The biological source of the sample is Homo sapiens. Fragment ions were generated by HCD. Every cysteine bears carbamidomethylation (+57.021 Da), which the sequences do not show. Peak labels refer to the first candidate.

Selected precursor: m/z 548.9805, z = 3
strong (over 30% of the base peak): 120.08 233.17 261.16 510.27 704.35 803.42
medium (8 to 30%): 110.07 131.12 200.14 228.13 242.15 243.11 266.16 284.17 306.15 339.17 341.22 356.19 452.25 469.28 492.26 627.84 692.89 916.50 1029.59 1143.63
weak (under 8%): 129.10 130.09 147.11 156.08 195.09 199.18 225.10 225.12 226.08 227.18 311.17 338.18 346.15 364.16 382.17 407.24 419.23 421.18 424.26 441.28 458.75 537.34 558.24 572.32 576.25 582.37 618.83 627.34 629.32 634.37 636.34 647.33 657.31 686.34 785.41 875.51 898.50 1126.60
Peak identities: [(147.11, "y1"), (284.17, "y2"), (510.27, "y4"), (647.33, "y5"), (704.35, "y6"), (803.42, "y7"), (916.50, "y8"), (458.75, "y8++"), (1029.59, "y9"), (1143.63, "y10"), (572.32, "y10++"), (636.34, "y11++"), (692.89, "y12++"), (261.16, "b2"), (129.10, "y1-H2O"), (130.09, "y1-NH3"), (266.16, "y2-H2O"), (492.26, "y4-H2O"), (629.32, "y5-H2O"), (686.34, "y6-H2O"), (785.41, "y7-H2O"), (898.50, "y8-H2O"), (1126.60, "y10-NH3"), (627.34, "y11-H2O++"), (627.84, "y11-NH3++"), (233.17, "a2"), (195.09, "int. GH"), (199.18, "int. LL-CO"), (200.14, "int. NL-CO"), (227.18, "int. LL"), (228.13, "int. NL"), (242.15, "int. LQ"), (243.11, "int. QN"), (341.22, "int. NLL"), (346.15, "int. HPE-H2O"), (356.19, "int. LQN"), (364.16, "int. HPE"), (421.18, "int. GHPE"), (469.28, "int. LLQN"), (110.07, "imm(H)"), (120.08, "imm(F)")]
Possible identities:
  FLLQNLLVGHPEHK | 99%
PTMs: none
Theoretical neutral mass: 1643.9148 Da
Mass error: +3.0 ppm
Intensity explained: 85%
Protein match: Hsp70-binding protein 1 (HSPBP1, Q9NZL4)
Precursor neutral mass: 1643.920 Da
Order taken from the database: F1-L2, P11-E12